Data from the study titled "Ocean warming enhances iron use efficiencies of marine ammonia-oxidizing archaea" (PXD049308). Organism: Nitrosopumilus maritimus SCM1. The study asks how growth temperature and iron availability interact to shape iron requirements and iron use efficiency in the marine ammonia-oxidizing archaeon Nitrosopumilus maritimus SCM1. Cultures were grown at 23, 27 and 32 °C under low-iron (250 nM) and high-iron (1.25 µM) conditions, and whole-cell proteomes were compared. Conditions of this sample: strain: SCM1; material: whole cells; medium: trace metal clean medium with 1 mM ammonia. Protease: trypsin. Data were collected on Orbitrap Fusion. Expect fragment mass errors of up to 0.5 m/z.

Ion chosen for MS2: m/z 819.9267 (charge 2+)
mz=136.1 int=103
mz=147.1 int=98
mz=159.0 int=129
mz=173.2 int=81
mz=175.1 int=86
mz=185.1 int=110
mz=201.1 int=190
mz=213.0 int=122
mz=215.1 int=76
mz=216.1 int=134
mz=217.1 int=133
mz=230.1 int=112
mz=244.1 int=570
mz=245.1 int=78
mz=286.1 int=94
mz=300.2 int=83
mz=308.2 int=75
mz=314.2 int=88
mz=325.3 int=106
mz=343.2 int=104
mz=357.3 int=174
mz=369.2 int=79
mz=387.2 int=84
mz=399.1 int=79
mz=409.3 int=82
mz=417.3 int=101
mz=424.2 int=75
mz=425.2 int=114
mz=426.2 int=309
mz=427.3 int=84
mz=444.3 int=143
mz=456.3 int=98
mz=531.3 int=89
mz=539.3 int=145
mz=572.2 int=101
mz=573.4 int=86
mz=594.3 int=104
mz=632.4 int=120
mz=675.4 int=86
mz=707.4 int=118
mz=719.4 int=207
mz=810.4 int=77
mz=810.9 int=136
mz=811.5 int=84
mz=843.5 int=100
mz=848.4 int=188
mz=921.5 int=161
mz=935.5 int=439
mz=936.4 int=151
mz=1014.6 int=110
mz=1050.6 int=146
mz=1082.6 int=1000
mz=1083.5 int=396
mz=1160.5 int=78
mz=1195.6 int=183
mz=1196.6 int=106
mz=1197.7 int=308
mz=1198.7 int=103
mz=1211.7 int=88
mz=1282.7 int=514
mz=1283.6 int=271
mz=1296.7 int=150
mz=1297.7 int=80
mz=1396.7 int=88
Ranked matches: {"QTIVFETLLSC(cam)AEK": "secure"}
Mods: carbamidomethylation on C11 | Formula: C72H119N17O24S | Calculated mass: 1637.8335 Da | Matched intensity: 21% | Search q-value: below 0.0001 | Protein match: TatD-related deoxyribonuclease (Nmar_1431, A9A3R5) | Protein positions: 129-142 | Measured neutral mass: 1637.839 Da
Peak assignments: 147.1 (y1), 213.0 (b2-NH3), 230.1 (b2), 325.3 (b3-H2O), 343.2 (b3), 424.2 (b4-H2O), 425.2 (b4-NH3), 572.2 (b5-NH3), 594.3 (y5), 707.4 (y6), 810.9 (parent-H2O++), 921.5 (y8), 1050.6 (y9), 1197.7 (y10), 1198.7 (y10 isotope), 1296.7 (y11), 1297.7 (y11 isotope)